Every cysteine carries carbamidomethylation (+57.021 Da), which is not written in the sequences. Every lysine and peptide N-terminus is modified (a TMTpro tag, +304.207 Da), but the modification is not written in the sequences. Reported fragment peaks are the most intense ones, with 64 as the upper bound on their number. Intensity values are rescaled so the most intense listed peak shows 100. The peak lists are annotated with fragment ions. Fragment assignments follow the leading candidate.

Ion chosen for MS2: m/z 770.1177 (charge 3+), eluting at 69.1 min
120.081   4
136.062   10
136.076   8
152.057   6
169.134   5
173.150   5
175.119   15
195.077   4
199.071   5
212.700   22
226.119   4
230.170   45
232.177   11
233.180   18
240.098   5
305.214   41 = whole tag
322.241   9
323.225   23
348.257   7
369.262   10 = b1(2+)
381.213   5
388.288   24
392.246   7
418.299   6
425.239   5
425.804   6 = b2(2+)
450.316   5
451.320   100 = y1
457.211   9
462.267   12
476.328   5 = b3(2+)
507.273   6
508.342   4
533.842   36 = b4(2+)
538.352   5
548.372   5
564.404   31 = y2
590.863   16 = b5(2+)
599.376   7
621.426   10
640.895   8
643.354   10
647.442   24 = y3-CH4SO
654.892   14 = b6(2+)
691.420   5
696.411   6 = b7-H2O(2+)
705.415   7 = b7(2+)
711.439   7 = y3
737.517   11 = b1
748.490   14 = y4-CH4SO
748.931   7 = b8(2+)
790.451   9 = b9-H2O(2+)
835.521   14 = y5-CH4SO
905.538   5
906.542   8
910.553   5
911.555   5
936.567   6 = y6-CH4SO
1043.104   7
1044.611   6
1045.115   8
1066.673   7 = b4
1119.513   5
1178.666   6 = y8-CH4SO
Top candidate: KLTDNQTSTM(ox)IK (very strong)
Chemical formula: C81[13C]21H177N19[15N]6O31S | Calculated monoisotopic mass: 2307.3290 Da | Bond coverage: 11 of 11 | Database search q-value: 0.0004 | Measured neutral mass: 2307.331 Da | Order not shown by the fragments: none

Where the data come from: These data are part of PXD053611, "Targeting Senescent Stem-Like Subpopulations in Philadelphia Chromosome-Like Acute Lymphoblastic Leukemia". Sample source (organism): Mus musculus. Sample details: run type: fraction series; material: leukemia cells from xenograft; health: CRLF2-rearranged Ph-like B-cell acute lymphoblastic leukemia; treatment: ruxolitinib in vivo; extract: TiO2 phosphopeptide enrichment; mixed channels: ruxolitinib 0, 3, 7, 28, 56 days in two xenograft models; fraction: 19. Protease: trypsin. Acquired on Q Exactive HF with HCD.